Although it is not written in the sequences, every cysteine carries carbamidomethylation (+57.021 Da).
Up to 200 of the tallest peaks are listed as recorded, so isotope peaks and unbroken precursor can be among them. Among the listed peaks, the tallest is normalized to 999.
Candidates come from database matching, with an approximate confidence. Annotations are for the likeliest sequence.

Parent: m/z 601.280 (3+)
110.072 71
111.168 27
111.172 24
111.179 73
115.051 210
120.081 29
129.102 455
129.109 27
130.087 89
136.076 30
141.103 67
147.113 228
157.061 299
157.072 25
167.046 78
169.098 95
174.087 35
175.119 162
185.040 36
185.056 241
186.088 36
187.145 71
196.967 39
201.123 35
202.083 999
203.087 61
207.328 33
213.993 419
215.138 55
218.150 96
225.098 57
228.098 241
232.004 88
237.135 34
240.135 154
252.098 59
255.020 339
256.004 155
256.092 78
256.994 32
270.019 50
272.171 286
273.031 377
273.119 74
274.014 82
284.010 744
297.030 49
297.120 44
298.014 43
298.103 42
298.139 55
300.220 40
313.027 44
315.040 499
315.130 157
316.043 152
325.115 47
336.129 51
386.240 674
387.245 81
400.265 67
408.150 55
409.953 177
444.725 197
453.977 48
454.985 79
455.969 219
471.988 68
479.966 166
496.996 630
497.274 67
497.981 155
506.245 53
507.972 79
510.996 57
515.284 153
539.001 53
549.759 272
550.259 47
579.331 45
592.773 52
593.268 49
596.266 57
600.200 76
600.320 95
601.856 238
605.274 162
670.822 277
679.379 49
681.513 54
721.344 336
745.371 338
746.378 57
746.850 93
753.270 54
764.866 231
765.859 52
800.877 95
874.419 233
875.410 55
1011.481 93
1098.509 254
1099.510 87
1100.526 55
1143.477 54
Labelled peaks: 147.113 [y1 +K] | 218.150 [y2 +A] | 386.240 [y4 +PA] | 515.284 [y5 +E] | 745.371 [y7 +TE] | 874.419 [y8 +E] | 1011.481 [y9 +H] | 506.245 [y9^2+] | 1098.509 [y10 +S] | 549.759 [y10^2+] | 670.822 [y12^2+ +LE] | 721.344 [y13^2+ +T] | 764.866 [y14^2+ +S] | 202.083 [b2 +SN] | 273.119 [b3 +A] | 129.102 [y1-H2O] | 130.087 [y1-NH3] | 201.123 [y2-NH3] | 497.274 [y5-H2O] | 605.274 [y11-H2O^2+] | 185.056 [b2-NH3] | 256.092 [b3-NH3] | 174.087 [a2] | 240.135 [PAA internal] | 298.139 [EPA internal] | 110.072 [imm. H] | 203.087 [b2 isotope] | 387.245 [y4 isotope] | 550.259 [y10^2+ isotope] | 746.378 [y7 isotope] | 1099.510 [y10 isotope]
First choice: SNASTLESHETEEPAAK picked at isotope +1
Estimated confidence: 0.90
Elemental formula: C73H117N21O32 | Backbone bonds with an ion: 12 of 16 | Protein: tRNA (adenine(58)-N(1))-methyltransferase non-catalytic subunit TRM6 (TRMT6, Q9UJA5)

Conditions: The biological source of the sample is Homo sapiens. The sample was digested using trypsin. These are HCD spectra.